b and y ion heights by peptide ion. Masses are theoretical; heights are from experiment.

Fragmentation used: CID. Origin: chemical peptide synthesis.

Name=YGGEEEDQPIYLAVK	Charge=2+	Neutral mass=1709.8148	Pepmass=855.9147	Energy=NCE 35
│ m/z │ intensité │ attribution │
│ 246.181 │ 2 │ y2 │
│ 278.114 │ 2 │ b3 │
│ 317.218 │ 11 │ y3 │
│ 407.156 │ 6 │ b4 │
│ 430.302 │ 16 │ y4 │
│ 536.199 │ 6 │ b5 │
│ 593.366 │ 28 │ y5 │
│ 665.241 │ 9 │ b6 │
│ 706.450 │ 5 │ y6 │
│ 717.362 │ 1 │ y12²⁺ │
│ 745.872 │ 4 │ y13²⁺ │
│ 774.383 │ 3 │ y14²⁺ │
│ 780.268 │ 22 │ b7 │
│ 803.503 │ 100 │ y7 │
│ 908.327 │ 22 │ b8 │
│ 931.561 │ 30 │ y8 │
│ 1046.588 │ 51 │ y9 │
│ 1118.464 │ 14 │ b10 │
│ 1175.631 │ 39 │ y10 │
│ 1281.527 │ 14 │ b11 │
│ 1304.673 │ 25 │ y11 │
│ 1394.611 │ 13 │ b12 │
│ 1433.716 │ 1 │ y12 │
│ 1465.648 │ 8 │ b13 │
│ 1490.737 │ 1 │ y13 │
│ 1547.759 │ 2 │ y14 │
│ 1564.717 │ 7 │ b14 │
END

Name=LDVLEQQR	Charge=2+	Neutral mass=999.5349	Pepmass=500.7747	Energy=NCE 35
│ m/z │ intensité │ attribution │
│ 175.119 │ 8 │ y1 │
│ 229.118 │ 21 │ b2 │
│ 303.178 │ 16 │ y2 │
│ 328.187 │ 46 │ b3 │
│ 337.185 │ 2 │ y5²⁺ │
│ 386.719 │ 42 │ y6²⁺ │
│ 431.236 │ 38 │ y3 │
│ 441.271 │ 23 │ b4 │
│ 444.233 │ 4 │ y7²⁺ │
│ 560.279 │ 100 │ y4 │
│ 570.313 │ 17 │ b5 │
│ 673.363 │ 92 │ y5 │
│ 698.372 │ 12 │ b6 │
│ 772.431 │ 52 │ y6 │
│ 826.430 │ 8 │ b7 │
│ 887.458 │ 10 │ y7 │
END

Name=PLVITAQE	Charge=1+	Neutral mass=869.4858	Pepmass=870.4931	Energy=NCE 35
│ m/z │ intensité │ attribution │
│ 276.119 │ 1 │ y2 │
│ 310.213 │ 13 │ b3 │
│ 347.156 │ 2 │ y3 │
│ 423.297 │ 21 │ b4 │
│ 448.204 │ 8 │ y4 │
│ 524.344 │ 29 │ b5 │
│ 561.288 │ 20 │ y5 │
│ 595.381 │ 55 │ b6 │
│ 660.356 │ 9 │ y6 │
│ 723.440 │ 100 │ b7 │
│ 773.440 │ 2 │ y7 │
END

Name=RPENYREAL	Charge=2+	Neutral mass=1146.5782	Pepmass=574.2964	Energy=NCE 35
│ m/z │ intensité │ attribution │
│ 203.139 │ 4 │ y2 │
│ 244.645 │ 1 │ y4²⁺ │
│ 254.161 │ 55 │ b2 │
│ 332.182 │ 2 │ y3 │
│ 383.204 │ 44 │ b3 │
│ 408.709 │ 75 │ b6²⁺ │
│ 447.719 │ 1 │ y7²⁺ │
│ 473.230 │ 100 │ b7²⁺ │
│ 488.283 │ 24 │ y4 │
│ 496.246 │ 34 │ y8²⁺ │
│ 497.247 │ 18 │ b4 │
│ 508.749 │ 66 │ b8²⁺ │
│ 651.346 │ 13 │ y5 │
│ 660.310 │ 23 │ b5 │
│ 765.389 │ 76 │ y6 │
│ 816.411 │ 1 │ b6 │
│ 894.432 │ 66 │ y7 │
│ 991.484 │ 90 │ y8 │
END